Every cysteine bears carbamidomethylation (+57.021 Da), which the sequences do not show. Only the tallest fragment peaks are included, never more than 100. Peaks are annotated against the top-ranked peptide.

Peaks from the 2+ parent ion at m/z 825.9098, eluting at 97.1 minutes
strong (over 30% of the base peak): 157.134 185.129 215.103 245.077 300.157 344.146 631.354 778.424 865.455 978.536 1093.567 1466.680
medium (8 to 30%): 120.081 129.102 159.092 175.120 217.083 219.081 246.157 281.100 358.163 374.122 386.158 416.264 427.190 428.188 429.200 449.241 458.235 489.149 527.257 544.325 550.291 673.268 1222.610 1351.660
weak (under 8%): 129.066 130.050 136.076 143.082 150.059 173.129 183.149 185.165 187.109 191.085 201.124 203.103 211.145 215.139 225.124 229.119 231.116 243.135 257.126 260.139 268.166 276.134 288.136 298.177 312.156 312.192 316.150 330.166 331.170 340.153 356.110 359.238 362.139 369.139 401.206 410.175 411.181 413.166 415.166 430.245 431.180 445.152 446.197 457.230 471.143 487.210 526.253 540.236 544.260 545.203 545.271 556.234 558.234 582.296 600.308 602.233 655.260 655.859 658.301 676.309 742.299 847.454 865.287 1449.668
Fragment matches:
- y1, 175.120
- y2, 246.157
- y3, 359.238
- y4, 416.264
- y5, 544.325
- y6, 631.354
- y7, 778.424
- y8, 865.455
- y9, 978.536
- y10, 1093.567
- y11, 1222.610
- y12, 1351.660
- y13, 1466.680
- b2, 185.129
- b3, 300.157
- b4, 429.200
- b6, 673.268
- b5-H2O, 540.236
- b6-H2O, 655.260
- a2, 157.134
- a4, 401.206
- internal LS-CO, 173.129
- internal LS, 201.124
- internal DE-CO, 217.083
- internal ID, 229.119
- internal DE, 245.077
- internal DLS, 316.150
- internal IDE-H2O, 340.153
- internal DEE-H2O, 356.110
- internal IDE, 358.163
- internal DEE, 374.122
- internal DEED, 489.149
- F immonium, 120.081
Sequence: AIDEEDLSFSQGLAR
How sure: 99%
Mass error: +9.3 ppm
Bonds covered: 13 of 14
From protein: Uncharacterized protein (NEMVEDRAFT_v1g197490, A7RI76)
Residues: 586-600
Measured neutral mass: 1649.805 Da

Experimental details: Species of origin: Nematostella vectensis. The sample: material: whole polyps (3 females pooled); strain: North Carolina population; treatment: control (20 °C, normal conditions). Protein cleavage by trypsin. Peptides were fragmented with HCD and the spectra were recorded on Q Exactive.